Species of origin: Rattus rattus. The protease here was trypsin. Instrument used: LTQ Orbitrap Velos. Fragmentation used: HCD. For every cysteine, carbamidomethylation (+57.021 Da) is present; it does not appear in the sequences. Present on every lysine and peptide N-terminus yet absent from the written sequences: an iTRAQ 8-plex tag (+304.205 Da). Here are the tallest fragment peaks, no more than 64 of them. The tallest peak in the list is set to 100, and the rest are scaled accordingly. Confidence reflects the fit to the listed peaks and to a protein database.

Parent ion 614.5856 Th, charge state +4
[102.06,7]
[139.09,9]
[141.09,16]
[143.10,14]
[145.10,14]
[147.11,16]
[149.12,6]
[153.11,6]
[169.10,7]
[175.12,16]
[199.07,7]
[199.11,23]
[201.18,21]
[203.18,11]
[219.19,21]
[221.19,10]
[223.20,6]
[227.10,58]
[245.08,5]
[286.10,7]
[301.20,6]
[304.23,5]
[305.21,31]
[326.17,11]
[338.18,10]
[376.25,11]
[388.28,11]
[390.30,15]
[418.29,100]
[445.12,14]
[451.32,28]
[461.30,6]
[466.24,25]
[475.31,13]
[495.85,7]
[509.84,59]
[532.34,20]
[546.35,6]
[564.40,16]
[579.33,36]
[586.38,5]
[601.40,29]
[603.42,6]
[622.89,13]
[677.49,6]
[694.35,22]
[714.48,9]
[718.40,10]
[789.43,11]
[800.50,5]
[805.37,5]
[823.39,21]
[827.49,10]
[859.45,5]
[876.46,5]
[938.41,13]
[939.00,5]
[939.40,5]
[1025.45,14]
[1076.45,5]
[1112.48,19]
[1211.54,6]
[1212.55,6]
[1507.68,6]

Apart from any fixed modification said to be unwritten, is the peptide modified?
No, none to report.

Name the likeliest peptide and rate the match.
LPAKPEVSSDEDIQYR, probability 0.99

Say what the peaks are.
102.06 Imm-E | 169.10 PA internal | 175.12 y1 | 199.11 PE-CO internal | 227.10 PE internal | 245.08 DE internal | 305.21 tag ion | 326.17 PEV internal | 338.18 y2 | 390.30 a1 | 418.29 b1 | 466.24 y3 | 509.84 b4++ | 579.33 y4 | 586.38 b3 | 601.40 PAK internal | 622.89 b6++ | 694.35 y5 | 805.37 y6-H2O | 823.39 y6 | 827.49 PAKPE internal | 938.41 y7 | 939.00 b12++ | 1025.45 y8 | 1112.48 y9 | 1211.54 y10 | 1212.55 y10 isotope

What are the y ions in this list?
y1, y2, y3, y4, y5, y6, y7, y8, y9 and y10.

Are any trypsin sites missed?
No, none.

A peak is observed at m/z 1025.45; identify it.
m/z: 1025.45 | Ion: y8 | Description: the last 8 residues (SDEDIQYR), charge 1+

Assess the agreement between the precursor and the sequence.
The deviation from the calculated m/z of 614.5877 is -3.4 ppm.